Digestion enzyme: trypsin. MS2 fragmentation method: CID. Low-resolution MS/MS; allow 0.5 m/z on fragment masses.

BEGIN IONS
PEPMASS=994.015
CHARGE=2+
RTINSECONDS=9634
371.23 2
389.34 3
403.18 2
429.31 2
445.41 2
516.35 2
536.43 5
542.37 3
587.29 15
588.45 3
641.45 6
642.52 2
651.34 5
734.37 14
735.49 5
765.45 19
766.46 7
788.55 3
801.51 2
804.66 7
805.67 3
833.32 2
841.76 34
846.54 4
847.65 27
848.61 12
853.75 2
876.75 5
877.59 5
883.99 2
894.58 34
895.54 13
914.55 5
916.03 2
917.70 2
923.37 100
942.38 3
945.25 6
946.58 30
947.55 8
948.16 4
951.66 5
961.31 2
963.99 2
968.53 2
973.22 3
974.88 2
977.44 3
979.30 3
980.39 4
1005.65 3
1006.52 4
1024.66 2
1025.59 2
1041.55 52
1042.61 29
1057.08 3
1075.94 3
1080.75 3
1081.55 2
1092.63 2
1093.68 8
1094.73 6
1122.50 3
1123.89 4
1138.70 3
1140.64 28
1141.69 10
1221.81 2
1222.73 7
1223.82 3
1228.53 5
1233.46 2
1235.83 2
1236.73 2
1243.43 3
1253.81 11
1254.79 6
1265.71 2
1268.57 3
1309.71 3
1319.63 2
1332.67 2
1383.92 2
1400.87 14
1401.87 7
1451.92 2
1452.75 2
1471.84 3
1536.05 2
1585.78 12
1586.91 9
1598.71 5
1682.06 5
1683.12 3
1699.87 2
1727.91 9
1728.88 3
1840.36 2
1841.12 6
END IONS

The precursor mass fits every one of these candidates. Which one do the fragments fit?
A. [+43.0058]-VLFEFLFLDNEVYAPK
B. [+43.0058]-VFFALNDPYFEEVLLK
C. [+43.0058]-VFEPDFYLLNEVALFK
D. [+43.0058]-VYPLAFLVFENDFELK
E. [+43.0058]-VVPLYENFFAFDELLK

Answer: D ([+43.0058]-VYPLAFLVFENDFELK). Matching b and y ions: 3 for A, 6 for B, 4 for C, 25 for D and 7 for E.

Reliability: 0.90
Assigned peaks: y15^2 = 923.37, y8 = 1041.55, y14^2 = 841.76, y7 = 894.58, b8 = 946.58, y8+i = 1042.61, y9 = 1140.64, b7 = 847.65, y6 = 765.45, b5 = 587.29, y11 = 1400.87, b6 = 734.37, y7+i = 895.54, b7+i = 848.61, y10 = 1253.81, y9+i = 1141.69, b14 = 1727.91, b8+i = 947.55, b9 = 1093.68, y6+i = 766.46, b10 = 1222.73, y11+i = 1401.87, b15 = 1841.12, y10+i = 1254.79, b9+i = 1094.73, y5 = 651.34, b6+i = 735.49, y4 = 536.43, y14 = 1682.06, b5+i = 588.45, y12 = 1471.84, y3 = 389.34, b10+i = 1223.82, y14+i = 1683.12, b14+i = 1728.88, b12 = 1451.92, b12+i = 1452.75, a14 = 1699.87, b4 = 516.35, y10-NH3 = 1236.73, y3-H2O = 371.23, b3 = 403.18